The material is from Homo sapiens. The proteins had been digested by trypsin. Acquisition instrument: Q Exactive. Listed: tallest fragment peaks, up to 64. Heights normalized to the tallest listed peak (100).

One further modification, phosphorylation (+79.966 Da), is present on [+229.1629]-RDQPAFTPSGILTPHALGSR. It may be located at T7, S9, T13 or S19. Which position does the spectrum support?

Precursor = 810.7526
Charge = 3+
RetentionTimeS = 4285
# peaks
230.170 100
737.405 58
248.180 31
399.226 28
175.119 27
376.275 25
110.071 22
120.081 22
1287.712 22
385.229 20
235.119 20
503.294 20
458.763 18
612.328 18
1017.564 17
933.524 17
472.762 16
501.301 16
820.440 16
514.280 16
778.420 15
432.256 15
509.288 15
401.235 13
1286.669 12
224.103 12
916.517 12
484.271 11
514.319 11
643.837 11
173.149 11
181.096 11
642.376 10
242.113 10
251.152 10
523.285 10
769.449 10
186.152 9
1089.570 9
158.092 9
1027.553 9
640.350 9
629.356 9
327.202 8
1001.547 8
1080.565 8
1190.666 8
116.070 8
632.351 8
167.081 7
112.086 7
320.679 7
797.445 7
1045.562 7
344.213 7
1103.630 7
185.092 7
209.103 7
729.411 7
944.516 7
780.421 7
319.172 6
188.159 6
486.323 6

Fits T13, not S9: b10(2+) at 643.837 and b10 at 1286.669. The modification must be on T13, not on T7, to fit b7(2+) at 523.285, b10(2+) at 643.837 and b10 at 1286.669. The evidence from y4 at 432.256, y5 at 503.294 and y7 at 737.405 fits T13 and not S19. The modification resides on T13; written in full, [+229.1629]-RDQPAFTPSGILT[+79.9663]PHALGSR.

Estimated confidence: 0.99
Annotated peaks:
175.119 → y1
319.172 → y3
432.256 → y4
503.294 → y5
640.350 → y6
320.679 → y6(2+)
737.405 → y7
501.301 → b2
251.152 → b2(2+)
629.356 → b3
797.445 → b5
399.226 → b5(2+)
944.516 → b6
472.762 → b6(2+)
1045.562 → b7
523.285 → b7(2+)
1286.669 → b10
643.837 → b10(2+)
158.092 → y1-NH3
820.440 → y8-H3PO4
933.524 → y9-H3PO4
1103.630 → y11-H3PO4
1190.666 → y12-H3PO4
1287.712 → y13-H3PO4
484.271 → b2-NH3
612.328 → b3-NH3
780.421 → b5-NH3
1027.553 → b7-H2O
514.280 → b7-H2O(2+)
769.449 → a5
916.517 → a6
1017.564 → a7
167.081 → int(PS-H2O)
185.092 → int(PS)
209.103 → int(HA)
224.103 → int(PSG-H2O)
235.119 → int(PH)
242.113 → int(PSG)
110.071 → imm H
112.086 → imm R-NH3
120.081 → imm F
230.170 → tag ion